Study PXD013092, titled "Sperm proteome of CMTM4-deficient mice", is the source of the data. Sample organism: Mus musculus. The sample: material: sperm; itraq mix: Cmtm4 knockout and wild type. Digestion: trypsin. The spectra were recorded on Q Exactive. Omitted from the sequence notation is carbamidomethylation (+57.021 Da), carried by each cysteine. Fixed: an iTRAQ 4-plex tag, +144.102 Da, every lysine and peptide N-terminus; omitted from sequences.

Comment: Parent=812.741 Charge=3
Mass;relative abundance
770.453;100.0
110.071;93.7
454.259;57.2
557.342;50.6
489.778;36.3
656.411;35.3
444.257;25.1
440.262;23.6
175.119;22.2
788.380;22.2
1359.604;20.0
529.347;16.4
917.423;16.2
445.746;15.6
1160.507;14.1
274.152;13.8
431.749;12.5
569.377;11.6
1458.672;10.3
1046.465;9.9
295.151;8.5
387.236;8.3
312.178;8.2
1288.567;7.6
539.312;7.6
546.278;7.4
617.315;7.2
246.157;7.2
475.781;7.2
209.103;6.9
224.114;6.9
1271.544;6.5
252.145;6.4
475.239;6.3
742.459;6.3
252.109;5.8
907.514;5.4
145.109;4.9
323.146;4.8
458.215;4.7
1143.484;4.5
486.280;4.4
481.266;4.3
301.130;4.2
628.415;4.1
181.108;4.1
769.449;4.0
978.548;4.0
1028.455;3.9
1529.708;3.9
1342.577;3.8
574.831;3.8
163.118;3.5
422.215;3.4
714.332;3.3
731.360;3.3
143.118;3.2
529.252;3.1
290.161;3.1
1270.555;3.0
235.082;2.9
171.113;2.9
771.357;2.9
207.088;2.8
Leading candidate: ELGLVNHAVAQNEEGNAAYHR
How sure: 99%
Formula: C101[13C]3H162N33[15N]O34
Intensity explained: 90%
Cleavages seen: 20 of 20
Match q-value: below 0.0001
Protein's organism: Mus musculus
Measured neutral mass: 2435.201 Da
Residues whose order the peaks leave open: none
Ion assignments:
770.45  b6
110.07  Imm-H
454.26  b7²⁺
557.34  b4
489.78  b8²⁺
656.41  b5
444.26  b3
175.12  y1
788.38  y7
1359.60  y12
529.35  a4
917.42  y8
445.75  b7-NH3²⁺
1160.51  y10
274.15  b1
1458.67  y13
1046.47  y9
295.15  y2-NH3
387.24  b2
312.18  y2
1288.57  y11
539.31  b9²⁺
546.28  y4
617.32  y5
246.16  a1
209.10  int(HA)
224.11  int(NH-CO)
1271.54  y11-NH3
475.24  y3
742.46  a6
252.11  int(NH)
907.51  b7
145.11  cleaved tag
323.15  int(NHA)
458.22  y3-NH3
1143.48  y10-NH3
481.27  b8-NH3²⁺
301.13  int(YH)
628.42  a5
181.11  int(HA-CO)
978.55  b8
1028.46  y9-H2O
1529.71  y14
1342.58  y12-NH3
574.83  b10²⁺
422.22  int(VNHA)
714.33  y6-NH3
731.36  y6
143.12  int(LG-CO)
529.25  y4-NH3
1270.56  y11-H2O
171.11  int(LG)
771.36  y7-NH3